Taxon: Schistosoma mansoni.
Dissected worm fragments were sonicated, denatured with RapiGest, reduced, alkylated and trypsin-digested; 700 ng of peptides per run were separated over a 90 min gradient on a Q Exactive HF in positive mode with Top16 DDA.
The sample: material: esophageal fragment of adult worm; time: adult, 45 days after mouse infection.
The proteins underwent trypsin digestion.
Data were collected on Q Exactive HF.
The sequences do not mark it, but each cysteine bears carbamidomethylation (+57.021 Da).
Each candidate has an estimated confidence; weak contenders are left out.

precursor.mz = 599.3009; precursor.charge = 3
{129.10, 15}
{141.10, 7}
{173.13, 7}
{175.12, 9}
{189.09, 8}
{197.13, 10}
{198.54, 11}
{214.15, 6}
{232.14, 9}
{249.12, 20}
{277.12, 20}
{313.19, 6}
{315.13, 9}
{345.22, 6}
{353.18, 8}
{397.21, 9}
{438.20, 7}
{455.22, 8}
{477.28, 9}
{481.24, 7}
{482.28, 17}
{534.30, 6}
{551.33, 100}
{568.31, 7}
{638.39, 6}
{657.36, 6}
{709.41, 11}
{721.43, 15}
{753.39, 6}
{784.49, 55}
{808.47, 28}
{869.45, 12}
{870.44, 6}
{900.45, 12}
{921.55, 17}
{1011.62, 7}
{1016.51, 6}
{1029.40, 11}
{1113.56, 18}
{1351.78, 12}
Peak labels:
y9: 1113.56
y4: 482.28
y6: 709.41
y1: 175.12
y2: 232.14
b3-NH3: 353.18
b4-H2O: 481.24
a2: 214.15
y3: 345.22
y8: 1016.51
Likeliest peptide: QLQEPSPFCNIHLGR
How sure: 0.99
Modifications: only the fixed ones
Calculated mass: 1794.8835 Da
Precursor mass error: -1.5 ppm
Intensity explained: 18%
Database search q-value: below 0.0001
Protein: C2 domain-containing protein (A0A5K4F3F5)
Protein positions: 464-478
Protein's organism: Schistosoma mansoni
Neutral mass: 1794.881 Da
Order taken from the database: Q1-S6, F8-C9, N10-I11